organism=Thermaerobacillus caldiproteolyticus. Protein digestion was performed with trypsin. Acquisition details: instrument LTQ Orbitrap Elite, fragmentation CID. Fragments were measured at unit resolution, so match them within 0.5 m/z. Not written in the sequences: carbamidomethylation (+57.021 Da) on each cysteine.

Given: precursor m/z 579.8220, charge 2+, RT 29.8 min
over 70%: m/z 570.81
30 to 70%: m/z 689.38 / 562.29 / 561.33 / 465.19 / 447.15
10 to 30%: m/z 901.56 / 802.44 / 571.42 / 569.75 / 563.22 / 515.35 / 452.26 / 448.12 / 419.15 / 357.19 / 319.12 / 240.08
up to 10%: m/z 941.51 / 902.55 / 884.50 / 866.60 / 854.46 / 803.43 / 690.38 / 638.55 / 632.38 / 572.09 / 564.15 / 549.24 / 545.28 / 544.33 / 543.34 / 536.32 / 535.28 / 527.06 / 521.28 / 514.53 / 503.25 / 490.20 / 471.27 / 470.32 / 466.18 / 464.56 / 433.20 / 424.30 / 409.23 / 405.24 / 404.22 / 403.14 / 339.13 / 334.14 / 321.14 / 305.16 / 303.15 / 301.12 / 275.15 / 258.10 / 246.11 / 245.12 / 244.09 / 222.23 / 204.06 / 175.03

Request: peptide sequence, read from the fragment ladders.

The 2+ precursor ion, m/z 579.8220, has neutral mass 1157.629 Da.

Start at 19.018 (water plus a proton) and follow the y series from the C-terminus:
y2 275.15: +256.13 = tentatively K/Q + K/Q
y3 404.22: +129.07 = E
y4 503.25: +99.03 = V
y5 632.38: +129.13 = E
y6 689.38: +57.00 = G
y7 802.44: +113.06 = L/I
y8 901.56: +99.12 = V
How far from the last y ion to MH+? 257.08 = tentatively A + W, or C(+57.02) + P, or E + K/Q, or R + T, order unknown

We read the b series from the N-terminus, starting from a proton (1.007):
b2 258.10: +257.09 = tentatively A + W, or C(+57.02) + P, or E + K/Q, or R + T, order unknown
b3 357.19: +99.09 = V
b4 470.32: +113.13 = L/I

The steps fix [257.09]VLGEVE[256.13], where a mass stands for residues that they leave open. L = Leu or Ile.

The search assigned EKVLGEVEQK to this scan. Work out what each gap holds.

- EK: calculated 257.138, observed 257.09
- QK: calculated 256.154, observed 256.13
Calculated mass 1157.629 Da; observed 1157.629 Da.

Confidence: high, 99%
Peak identities:
m/z 570.81: precursor-H2O^2
m/z 689.38: y_6
m/z 802.44: y_7
m/z 901.56: y_8
m/z 515.35: y_9^2
m/z 452.26: b_4-H2O
m/z 357.19: b_3
m/z 240.08: b_2-H2O
m/z 690.38: y_6 13C
m/z 902.55: y_8 13C
m/z 803.43: y_7 13C
m/z 503.25: y_4
m/z 258.10: b_2
m/z 470.32: b_4
m/z 339.13: b_3-H2O
m/z 404.22: y_3
m/z 632.38: y_5
m/z 275.15: y_2